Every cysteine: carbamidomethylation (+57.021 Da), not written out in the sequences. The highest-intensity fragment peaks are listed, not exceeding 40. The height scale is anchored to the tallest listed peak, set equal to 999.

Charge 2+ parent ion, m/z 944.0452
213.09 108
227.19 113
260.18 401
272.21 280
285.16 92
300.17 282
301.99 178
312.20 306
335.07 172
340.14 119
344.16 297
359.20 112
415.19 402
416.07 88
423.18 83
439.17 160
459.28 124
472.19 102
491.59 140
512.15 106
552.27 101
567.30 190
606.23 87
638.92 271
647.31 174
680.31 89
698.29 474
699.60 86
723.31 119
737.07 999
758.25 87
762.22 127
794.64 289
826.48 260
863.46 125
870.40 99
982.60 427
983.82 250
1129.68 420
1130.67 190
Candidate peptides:
- LWDPVFFGVKPELVLK | confident
Mods: none
Explained intensity: 60%
Cleavages seen: 10 of 15
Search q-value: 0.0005
Protein match: Urease subunit alpha (ureC, P77837)
Residues: 436-451
Taxon: Bacillus subtilis
Order not fixed by the main ion series: L1-W2, G8-V9, P11-L13, L15-K16
Assigned peaks:
m/z 260.18: y2
m/z 359.20: y3
m/z 698.29: y6
m/z 826.48: y7
m/z 982.60: y9
m/z 1129.68: y10
m/z 638.92: y11 2+
m/z 737.07: y13 2+
m/z 794.64: y14 2+
m/z 300.17: b2
m/z 415.19: b3
m/z 512.15: b4
m/z 758.25: b6
m/z 272.21: a2
m/z 416.07: b3 isotope
m/z 1130.67: y10 isotope

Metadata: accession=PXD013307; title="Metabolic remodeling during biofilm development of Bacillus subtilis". Source organism: Bacillus subtilis subsp. subtilis NCIB 3610 = ATCC 6051 = DSM 10. Conditions of this sample: strain: NCIB 3610; material: pellicle biofilm cells; time: 32 h. Protein digestion was performed with trypsin. Fragmentation: HCD. Fragment tolerance: 0.5 m/z.